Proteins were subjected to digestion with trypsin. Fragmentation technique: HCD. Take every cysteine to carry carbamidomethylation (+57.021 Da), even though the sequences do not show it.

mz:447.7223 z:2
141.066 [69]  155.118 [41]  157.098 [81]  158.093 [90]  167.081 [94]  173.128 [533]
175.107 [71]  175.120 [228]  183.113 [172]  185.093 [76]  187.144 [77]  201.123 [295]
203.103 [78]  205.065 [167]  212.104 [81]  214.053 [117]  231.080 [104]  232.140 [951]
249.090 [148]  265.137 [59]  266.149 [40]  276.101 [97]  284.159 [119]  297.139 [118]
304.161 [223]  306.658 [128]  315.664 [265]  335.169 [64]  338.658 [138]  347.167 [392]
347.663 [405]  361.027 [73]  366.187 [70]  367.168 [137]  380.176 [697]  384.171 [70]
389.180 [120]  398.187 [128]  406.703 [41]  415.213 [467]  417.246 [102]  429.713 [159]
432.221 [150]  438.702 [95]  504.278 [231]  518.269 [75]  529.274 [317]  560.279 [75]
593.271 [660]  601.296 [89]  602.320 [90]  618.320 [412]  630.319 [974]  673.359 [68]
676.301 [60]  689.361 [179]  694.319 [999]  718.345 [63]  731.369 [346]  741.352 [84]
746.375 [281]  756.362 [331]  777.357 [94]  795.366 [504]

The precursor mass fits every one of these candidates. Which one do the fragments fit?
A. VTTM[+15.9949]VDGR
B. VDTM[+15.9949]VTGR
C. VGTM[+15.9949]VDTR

Chosen: A (VTTM[+15.9949]VDGR).

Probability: 0.99
Labelled peaks:
y1-NH3 158.093
a2 173.128
int. TT-CO 175.107
y1 175.120
b2-H2O 183.113
int. TT-H2O 185.093
b2 201.123
int. TT 203.103
int. TM[+15.9949]-H2O 231.080
y2 232.140
int. TM[+15.9949] 249.090
y5-CH4SO²⁺ 265.137
b3-H2O 284.159
y5²⁺ 297.139
y6-CH4SO²⁺ 315.664
y6-H2O²⁺ 338.658
y3 347.167
y6²⁺ 347.663
y7-CH4SO²⁺ 366.187
y7-H2O²⁺ 389.180
y7²⁺ 398.187
y5-CH4SO 529.274
y5 593.271
y6-CH4SO 630.319
y6 694.319
y7-CH4SO 731.369
y7-H2O 777.357
y7 795.366